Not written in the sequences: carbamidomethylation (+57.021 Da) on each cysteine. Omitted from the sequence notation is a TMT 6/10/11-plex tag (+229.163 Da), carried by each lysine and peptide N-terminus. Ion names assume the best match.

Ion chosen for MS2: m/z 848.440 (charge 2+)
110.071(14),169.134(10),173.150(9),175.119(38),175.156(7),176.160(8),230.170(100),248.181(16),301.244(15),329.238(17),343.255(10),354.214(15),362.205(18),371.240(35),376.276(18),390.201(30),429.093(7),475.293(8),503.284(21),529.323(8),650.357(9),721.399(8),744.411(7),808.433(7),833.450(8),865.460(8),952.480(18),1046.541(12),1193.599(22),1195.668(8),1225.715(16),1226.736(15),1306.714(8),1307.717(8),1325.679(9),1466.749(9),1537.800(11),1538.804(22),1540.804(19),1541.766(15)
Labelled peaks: 175.119 = y1+, 371.240 = y3+, 744.411 = y6+, 1046.541 = y10+, 1193.599 = y11+, 390.201 = b1+, 503.284 = b2+, 650.357 = b3+, 721.399 = b4+, 808.433 = b5+, 865.460 = b6+, 952.480 = b7+, 354.214 = y3-NH3+, 362.205 = a1+, 475.293 = a2+, 230.170 = cleaved tag
Peptide: CLFASGSPFEPVR
Confidence in the match: 0.99
PTMs: only the fixed ones | Elemental formula: C74[13C]4H119N18[15N]O21S | Theoretical neutral mass: 1694.8653 Da | Matched intensity: 55% | Bond coverage: 9 of 12 | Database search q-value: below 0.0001 | Species: Rattus norvegicus | Observed mass: 1694.865 Da | Order not fixed by the main ion series: P8-E10, P11-V12

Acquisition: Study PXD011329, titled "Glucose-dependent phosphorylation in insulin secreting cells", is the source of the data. The sample under study is from Rattus norvegicus. Sample conditions: strain: INS-1E; material: cell lysate; medium: Krebs-Ringer bicarbonate HEPES buffer; multiplexed conditions: high glucose 16.7 mM and low glucose 2.5 mM at 5, 30 and 60 min. Digestion: trypsin. Spectra were acquired on LTQ Orbitrap Elite.